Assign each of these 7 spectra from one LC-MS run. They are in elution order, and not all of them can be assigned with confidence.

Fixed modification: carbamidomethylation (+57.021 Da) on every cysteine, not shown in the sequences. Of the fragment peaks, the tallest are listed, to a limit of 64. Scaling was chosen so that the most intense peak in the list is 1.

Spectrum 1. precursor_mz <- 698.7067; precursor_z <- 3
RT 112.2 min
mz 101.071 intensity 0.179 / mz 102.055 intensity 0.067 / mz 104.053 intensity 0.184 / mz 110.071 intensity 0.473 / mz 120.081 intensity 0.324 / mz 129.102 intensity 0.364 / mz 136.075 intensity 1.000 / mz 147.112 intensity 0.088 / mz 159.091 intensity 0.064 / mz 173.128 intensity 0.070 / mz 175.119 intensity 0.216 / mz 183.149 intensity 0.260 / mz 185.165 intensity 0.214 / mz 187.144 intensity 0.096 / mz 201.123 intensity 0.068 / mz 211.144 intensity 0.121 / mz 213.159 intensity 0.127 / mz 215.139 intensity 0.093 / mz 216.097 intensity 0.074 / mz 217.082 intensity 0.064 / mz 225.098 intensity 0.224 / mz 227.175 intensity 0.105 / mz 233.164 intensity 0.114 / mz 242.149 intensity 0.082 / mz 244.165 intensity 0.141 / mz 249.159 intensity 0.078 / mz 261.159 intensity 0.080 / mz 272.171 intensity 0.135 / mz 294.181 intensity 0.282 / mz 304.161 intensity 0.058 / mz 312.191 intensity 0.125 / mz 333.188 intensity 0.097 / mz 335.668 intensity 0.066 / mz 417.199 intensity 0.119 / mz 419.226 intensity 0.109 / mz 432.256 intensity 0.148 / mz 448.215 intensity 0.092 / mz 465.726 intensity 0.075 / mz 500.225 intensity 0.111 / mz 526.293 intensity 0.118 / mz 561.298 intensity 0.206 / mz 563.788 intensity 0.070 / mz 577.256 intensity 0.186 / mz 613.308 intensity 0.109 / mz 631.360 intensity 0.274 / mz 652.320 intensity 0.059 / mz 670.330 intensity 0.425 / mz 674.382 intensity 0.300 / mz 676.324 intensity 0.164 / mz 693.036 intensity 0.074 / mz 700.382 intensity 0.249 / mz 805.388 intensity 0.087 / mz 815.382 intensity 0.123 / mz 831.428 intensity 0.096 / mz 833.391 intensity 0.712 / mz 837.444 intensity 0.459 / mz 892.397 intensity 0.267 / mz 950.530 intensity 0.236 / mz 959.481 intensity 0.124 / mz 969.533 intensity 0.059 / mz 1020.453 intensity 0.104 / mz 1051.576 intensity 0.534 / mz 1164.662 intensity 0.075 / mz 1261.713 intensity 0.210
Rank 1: HSQFLGYPITLYLEKER
Match confidence: weak
Close rivals: HSQFIGYPITLYLEKER - weak
Interpreted peaks, assuming the first:
Imm-Q 101.071
Imm-E 102.055
Imm-H 110.071
Imm-F 120.081
Imm-Y 136.075
y1 175.119
internal PI-CO 183.149
internal IT-CO 187.144
internal PI 211.144
internal IT 215.139
internal SQ 216.097
b2 225.098
internal FL-CO 233.164
internal FL 261.159
internal PIT-H2O 294.181
y2 304.161
internal PIT 312.191
b6^2 335.668
b7^2 417.199
y6^2 419.226
y3 432.256
b8^2 465.726
b4 500.225
y8^2 526.293
y4 561.298
b10-H2O^2 563.788
b5 613.308
y10^2 631.360
b6-H2O 652.320
b6 670.330
y5 674.382
b7-H2O 815.382
b7 833.391
y6 837.444
y7 950.530
y8 1051.576
y9 1164.662
y10 1261.713

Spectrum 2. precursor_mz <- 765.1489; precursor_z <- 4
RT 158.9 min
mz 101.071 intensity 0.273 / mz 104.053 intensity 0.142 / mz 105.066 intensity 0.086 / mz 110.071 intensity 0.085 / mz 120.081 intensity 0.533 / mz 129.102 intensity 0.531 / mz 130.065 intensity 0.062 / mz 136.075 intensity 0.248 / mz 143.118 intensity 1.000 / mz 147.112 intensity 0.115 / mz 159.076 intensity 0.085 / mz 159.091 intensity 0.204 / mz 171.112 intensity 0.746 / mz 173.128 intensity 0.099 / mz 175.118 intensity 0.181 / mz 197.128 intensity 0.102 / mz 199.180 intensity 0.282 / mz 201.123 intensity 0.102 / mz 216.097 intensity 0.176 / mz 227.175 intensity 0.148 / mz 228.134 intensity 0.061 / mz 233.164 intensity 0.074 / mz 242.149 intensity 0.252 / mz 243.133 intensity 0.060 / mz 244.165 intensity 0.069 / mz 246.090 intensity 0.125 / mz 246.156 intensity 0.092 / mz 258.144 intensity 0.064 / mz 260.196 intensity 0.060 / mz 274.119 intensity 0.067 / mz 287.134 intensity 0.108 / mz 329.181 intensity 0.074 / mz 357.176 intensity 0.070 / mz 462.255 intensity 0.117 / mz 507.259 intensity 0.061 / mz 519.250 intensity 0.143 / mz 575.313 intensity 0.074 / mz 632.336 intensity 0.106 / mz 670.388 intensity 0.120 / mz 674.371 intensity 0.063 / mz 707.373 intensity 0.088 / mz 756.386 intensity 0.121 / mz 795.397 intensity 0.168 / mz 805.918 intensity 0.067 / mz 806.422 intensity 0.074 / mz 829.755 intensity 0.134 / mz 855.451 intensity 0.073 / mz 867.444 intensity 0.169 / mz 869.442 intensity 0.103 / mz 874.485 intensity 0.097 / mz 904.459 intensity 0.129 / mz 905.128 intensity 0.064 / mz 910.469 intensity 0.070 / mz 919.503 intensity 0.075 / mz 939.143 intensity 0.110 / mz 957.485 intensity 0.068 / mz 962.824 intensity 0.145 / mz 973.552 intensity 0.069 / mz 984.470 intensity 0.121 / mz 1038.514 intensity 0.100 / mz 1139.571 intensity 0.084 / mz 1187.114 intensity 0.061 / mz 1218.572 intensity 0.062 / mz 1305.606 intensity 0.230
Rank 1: AVASQLDCNFLKVVSSSIVDKYIGESAR via the M+1 peak
Match confidence: strong
Close rivals: AVASQLDCN(+0.98)FLKVVSSSIVDKYIGESAR - very weak
Interpreted peaks, assuming the first:
Imm-Q 101.071
Imm-F 120.081
Imm-Y 136.075
a2 143.118
internal AS 159.076
b2 171.112
internal SI-CO 173.128
y1 175.118
internal SI 201.123
internal SQ 216.097
b3 242.149
y2 246.156
internal VAS 258.144
internal ASQ 287.134
b4 329.181
internal QLD 357.176
y8^2 462.255
y5 519.250
y6 632.336
y14^2 756.386
y7 795.397
y15^2 805.918
y15^2+i 806.422
y22^3 829.755
y16^2 855.451
y23^3 867.444
y17^2 919.503
y25^3 939.143
y26^3 962.824
y9 1038.514

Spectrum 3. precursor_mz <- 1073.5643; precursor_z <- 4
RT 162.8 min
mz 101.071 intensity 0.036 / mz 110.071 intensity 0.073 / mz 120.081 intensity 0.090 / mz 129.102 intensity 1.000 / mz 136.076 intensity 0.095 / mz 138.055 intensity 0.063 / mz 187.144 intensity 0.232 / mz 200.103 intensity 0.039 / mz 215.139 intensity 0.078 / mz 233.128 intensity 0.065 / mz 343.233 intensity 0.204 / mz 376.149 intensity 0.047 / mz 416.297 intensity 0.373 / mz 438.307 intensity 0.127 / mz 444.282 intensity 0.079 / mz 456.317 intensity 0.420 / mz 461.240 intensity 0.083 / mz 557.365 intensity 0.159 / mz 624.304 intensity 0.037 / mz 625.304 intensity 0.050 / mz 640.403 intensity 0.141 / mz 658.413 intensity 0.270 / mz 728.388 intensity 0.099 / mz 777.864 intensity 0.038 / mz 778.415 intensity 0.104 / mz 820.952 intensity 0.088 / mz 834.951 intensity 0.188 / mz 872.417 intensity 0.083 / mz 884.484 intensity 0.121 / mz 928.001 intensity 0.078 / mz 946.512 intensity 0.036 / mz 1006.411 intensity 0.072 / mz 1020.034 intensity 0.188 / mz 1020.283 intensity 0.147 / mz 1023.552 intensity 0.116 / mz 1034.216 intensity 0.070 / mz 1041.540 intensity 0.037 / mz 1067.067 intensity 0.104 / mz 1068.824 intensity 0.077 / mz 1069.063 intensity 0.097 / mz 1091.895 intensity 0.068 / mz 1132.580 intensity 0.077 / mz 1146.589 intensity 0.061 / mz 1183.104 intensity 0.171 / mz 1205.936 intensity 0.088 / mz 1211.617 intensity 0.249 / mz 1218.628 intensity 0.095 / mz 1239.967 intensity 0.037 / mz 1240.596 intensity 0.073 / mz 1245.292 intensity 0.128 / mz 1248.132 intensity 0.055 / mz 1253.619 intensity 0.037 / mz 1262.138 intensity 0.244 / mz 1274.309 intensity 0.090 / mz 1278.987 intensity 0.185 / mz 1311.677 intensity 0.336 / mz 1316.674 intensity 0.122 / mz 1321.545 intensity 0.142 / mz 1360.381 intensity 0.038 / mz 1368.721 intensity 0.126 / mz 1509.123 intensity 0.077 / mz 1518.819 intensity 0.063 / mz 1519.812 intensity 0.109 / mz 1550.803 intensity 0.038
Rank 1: TLKLTTPTYGDLNHLVSATMSGVTTCLRFPGQLNADLRK via the M+1 peak
Match confidence: strong
Interpreted peaks:
Imm-Q 101.071
Imm-H 110.071
Imm-F 120.081
y1-H2O 129.102
Imm-Y 136.076
a2 187.144
b2 215.139
b3 343.233
y3 416.297
b4-H2O 438.307
internal KLTT 444.282
b4 456.317
b5 557.365
b6-H2O 640.403
b6 658.413
b14^2 778.415
b15^2 834.951
b16^2 884.484
b17^2 928.001
y18^2 1023.552
y19^2 1067.067
parent-NH3^4 1069.063
y20^2 1132.580
y21^2 1183.104
y33^3 1211.617
y22^2 1218.628
y34^3 1245.292
y23-NH3^2 1253.619
y23^2 1262.138
y35^3 1278.987
y24^2 1311.677
y36^3 1316.674

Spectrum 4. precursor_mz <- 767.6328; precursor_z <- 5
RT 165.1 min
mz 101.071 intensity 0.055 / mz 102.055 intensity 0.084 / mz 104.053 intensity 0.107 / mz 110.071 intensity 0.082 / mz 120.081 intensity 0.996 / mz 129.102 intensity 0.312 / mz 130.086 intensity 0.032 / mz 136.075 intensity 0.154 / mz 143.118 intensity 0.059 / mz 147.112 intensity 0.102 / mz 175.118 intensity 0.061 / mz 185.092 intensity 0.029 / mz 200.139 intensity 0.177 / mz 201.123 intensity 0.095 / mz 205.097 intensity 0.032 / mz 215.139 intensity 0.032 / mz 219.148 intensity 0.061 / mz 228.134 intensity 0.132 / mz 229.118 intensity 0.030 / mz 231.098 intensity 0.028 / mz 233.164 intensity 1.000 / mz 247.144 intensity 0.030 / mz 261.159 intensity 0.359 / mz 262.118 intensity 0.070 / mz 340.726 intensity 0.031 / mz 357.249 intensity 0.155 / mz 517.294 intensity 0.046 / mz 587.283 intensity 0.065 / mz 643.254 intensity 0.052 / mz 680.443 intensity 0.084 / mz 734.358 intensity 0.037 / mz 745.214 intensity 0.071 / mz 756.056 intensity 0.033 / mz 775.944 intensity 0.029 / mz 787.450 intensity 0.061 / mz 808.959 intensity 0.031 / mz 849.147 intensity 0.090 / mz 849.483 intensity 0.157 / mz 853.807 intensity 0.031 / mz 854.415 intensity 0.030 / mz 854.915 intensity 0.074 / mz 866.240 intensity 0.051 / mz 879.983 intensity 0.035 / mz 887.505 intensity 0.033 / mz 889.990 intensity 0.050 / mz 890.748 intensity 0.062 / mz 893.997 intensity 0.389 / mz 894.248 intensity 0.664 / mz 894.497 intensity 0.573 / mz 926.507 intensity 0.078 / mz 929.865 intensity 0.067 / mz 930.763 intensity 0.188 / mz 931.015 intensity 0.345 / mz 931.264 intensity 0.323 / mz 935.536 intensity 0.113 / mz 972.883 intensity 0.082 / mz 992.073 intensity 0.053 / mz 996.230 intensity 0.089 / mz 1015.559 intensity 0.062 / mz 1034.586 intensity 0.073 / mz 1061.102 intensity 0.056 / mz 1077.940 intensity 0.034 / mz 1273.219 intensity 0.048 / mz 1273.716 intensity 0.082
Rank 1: IFGGLDMLAEKLPNLTHLNLSGNKLKDISTLEPLK via the M+1 peak
Match confidence: strong
Interpreted peaks:
Imm-E 102.055
Imm-M 104.053
Imm-H 110.071
Imm-F 120.081
y1-H2O 129.102
y1-NH3 130.086
y1 147.112
internal GGL 228.134
a2 233.164
b2 261.159
internal FGG 262.118
y3 357.249
b7 734.358
y7 787.450
y23^3 849.147
y23^3+i 849.483
y17^2 935.536
y18^2 992.073
y27^3 996.230
y9 1015.559
y23^2 1273.219
y23^2+i 1273.716

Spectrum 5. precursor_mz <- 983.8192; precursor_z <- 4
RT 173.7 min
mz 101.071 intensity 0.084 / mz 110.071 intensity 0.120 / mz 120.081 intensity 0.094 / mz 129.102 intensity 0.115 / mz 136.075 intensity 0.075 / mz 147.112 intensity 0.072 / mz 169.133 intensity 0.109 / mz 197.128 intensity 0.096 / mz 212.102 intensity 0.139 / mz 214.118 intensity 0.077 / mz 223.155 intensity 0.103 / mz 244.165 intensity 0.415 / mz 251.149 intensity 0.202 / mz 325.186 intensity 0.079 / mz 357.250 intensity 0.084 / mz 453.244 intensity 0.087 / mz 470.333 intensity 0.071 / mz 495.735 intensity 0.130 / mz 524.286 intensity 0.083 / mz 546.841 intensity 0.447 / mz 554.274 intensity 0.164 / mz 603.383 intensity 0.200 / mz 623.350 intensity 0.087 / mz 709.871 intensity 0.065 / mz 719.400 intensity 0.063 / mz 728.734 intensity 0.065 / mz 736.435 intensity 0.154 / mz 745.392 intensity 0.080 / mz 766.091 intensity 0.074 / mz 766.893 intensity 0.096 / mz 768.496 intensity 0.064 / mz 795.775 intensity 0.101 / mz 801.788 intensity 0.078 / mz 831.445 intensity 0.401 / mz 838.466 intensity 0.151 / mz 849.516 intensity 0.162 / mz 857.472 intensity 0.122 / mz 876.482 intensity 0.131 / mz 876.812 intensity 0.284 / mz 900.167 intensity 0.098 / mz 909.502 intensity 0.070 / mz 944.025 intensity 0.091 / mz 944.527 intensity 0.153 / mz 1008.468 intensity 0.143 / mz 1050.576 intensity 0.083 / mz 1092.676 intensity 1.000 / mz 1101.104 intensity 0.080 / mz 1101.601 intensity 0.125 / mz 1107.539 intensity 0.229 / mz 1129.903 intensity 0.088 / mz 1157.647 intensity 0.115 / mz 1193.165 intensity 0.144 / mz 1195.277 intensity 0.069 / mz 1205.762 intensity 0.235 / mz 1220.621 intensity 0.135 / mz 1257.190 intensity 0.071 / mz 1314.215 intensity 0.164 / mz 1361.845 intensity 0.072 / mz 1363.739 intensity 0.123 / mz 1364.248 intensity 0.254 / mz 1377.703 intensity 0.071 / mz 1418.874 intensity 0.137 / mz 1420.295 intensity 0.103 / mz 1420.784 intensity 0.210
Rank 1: HLQLAVRNDEELNKLLGGVTIAQGGVLPNIQAVLLPK via the M+1 peak
Match confidence: strong
Interpreted peaks:
Imm-Q 101.071
Imm-H 110.071
y1-H2O 129.102
y1 147.112
internal PN 212.102
internal GGV 214.118
a2 223.155
y2 244.165
b2 251.149
internal LPN 325.186
y3 357.250
internal PNIQ 453.244
y4 470.333
b9^2 524.286
y10^2 546.841
y11^2 603.383
internal PNIQAV 623.350
b12^2 709.871
b13^2 766.893
y7 768.496
b22^3 795.775
b23^3 838.466
b24^3 857.472
b25^3 876.482
b25^3+i 876.812
b26^3 909.502
b16^2 944.025
b16^2+i 944.527
b19^2 1050.576
y10 1092.676
b20^2 1101.104
b20^2+i 1101.601
b21^2 1157.647
b22^2 1193.165
y11 1205.762
b23^2 1257.190
b25^2 1314.215
y13 1361.845
b26^2 1363.739
b26^2+i 1364.248
y14 1418.874
b27^2 1420.295

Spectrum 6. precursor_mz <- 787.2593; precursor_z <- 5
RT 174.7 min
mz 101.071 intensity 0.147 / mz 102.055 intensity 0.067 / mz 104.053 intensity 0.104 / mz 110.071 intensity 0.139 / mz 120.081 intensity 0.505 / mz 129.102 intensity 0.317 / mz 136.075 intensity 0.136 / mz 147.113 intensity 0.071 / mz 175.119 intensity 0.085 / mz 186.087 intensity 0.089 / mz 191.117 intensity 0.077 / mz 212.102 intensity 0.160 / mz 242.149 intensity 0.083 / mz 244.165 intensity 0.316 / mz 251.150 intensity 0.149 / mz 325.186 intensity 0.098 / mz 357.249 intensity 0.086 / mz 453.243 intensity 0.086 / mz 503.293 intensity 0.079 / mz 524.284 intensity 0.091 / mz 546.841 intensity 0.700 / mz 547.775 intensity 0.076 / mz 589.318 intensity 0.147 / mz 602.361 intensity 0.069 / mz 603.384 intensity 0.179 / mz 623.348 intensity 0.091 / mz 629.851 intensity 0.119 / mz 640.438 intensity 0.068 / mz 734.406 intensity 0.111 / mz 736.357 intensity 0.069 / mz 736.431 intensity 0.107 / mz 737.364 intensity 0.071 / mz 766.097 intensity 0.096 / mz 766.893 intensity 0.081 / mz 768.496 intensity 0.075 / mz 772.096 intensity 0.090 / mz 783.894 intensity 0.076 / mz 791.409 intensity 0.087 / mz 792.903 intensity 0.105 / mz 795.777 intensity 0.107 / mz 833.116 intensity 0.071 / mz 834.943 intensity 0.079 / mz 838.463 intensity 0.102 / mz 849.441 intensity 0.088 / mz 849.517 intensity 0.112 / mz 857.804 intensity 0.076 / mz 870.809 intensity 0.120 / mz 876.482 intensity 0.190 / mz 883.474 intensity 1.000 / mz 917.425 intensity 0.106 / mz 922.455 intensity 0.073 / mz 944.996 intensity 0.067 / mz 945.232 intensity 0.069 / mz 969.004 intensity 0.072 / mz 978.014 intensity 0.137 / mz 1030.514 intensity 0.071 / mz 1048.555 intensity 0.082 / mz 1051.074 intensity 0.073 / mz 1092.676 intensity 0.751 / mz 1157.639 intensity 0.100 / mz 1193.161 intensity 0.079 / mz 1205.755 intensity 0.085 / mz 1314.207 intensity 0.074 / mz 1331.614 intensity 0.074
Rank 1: HLQLAVRNDEELNKLLGGVTIAQGGVLPNIQAVLLPK via the M+1 peak
Match confidence: strong
Interpreted peaks:
Imm-Q 101.071
Imm-E 102.055
Imm-H 110.071
y1-H2O 129.102
y1 147.113
y2 244.165
b2 251.150
internal LPN 325.186
y3 357.249
internal PNIQ 453.243
b9^2 524.284
y10^2 546.841
y11^2 603.384
internal PNIQAV 623.348
y6 640.438
b20^3 734.406
b13^2 766.893
y7 768.496
b21^3 772.096
b22^3 795.777
b23^3 838.463
b25^3 876.482
y10 1092.676
b21^2 1157.639
b22^2 1193.161
y11 1205.755
b25^2 1314.207

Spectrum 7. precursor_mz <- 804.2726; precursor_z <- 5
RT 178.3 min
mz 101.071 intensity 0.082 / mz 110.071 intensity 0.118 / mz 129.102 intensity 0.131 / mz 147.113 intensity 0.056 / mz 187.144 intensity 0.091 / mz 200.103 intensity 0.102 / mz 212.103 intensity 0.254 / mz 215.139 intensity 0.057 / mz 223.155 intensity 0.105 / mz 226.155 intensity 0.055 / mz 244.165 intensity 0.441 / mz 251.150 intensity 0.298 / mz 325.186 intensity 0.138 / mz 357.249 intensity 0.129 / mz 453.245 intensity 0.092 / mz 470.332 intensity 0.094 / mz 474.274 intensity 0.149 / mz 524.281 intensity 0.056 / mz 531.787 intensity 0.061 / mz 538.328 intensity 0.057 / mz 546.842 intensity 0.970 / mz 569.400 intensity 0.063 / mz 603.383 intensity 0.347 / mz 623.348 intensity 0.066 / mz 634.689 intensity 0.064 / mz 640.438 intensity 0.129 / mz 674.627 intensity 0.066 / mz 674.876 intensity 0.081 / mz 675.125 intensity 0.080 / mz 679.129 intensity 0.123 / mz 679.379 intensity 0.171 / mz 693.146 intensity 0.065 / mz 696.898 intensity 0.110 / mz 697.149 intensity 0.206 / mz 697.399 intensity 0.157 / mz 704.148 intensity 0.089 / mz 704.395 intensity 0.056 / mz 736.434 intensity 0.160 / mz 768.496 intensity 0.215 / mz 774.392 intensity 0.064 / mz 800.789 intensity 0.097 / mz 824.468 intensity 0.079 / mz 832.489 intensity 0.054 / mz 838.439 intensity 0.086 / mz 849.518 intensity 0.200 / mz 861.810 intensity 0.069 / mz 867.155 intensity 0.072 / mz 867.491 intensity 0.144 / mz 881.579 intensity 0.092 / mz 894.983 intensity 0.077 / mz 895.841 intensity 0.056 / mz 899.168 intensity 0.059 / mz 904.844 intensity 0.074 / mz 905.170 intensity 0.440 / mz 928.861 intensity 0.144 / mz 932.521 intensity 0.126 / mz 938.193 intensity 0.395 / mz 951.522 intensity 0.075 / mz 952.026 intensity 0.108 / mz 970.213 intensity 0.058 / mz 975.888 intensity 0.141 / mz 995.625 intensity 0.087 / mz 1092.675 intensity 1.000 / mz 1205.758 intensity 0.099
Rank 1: HLQLAIRN(+0.98)DEELNKLLGKVTIAQGGVLPNIQAVLLPK
Match confidence: moderate
Close rivals: HLQ(+0.98)LAIRNDEELNKLLGKVTIAQGGVLPNIQAVLLPK - very weak
Interpreted peaks, assuming the first:
Imm-Q 101.071
Imm-H 110.071
y1-H2O 129.102
y1 147.113
internal TI-CO 187.144
internal AQ 200.103
internal PN 212.103
internal TI 215.139
a2 223.155
y2-H2O 226.155
y2 244.165
b2 251.150
internal LPN 325.186
y3 357.249
internal PNIQ 453.245
y4 470.332
b8^2 474.274
internal PNIQA 524.281
b9^2 531.787
y10-NH3^2 538.328
y10^2 546.842
y5 569.400
y11^2 603.383
internal PNIQAV 623.348
b16^3 634.689
y6 640.438
y7 768.496
b13^2 774.392
b21^3 800.789
b22^3 824.468
b14^2 838.439
b23^3 867.155
b23^3+i 867.491
y8 881.579
b15^2 894.983
b25^3 905.170
b26^3 938.193
b16^2 951.522
b16^2+i 952.026
b27^3 975.888
y9 995.625
y10 1092.675
y11 1205.758

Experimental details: The analysed material came from Homo sapiens. Cleavage enzyme: trypsin. Fragmented using HCD.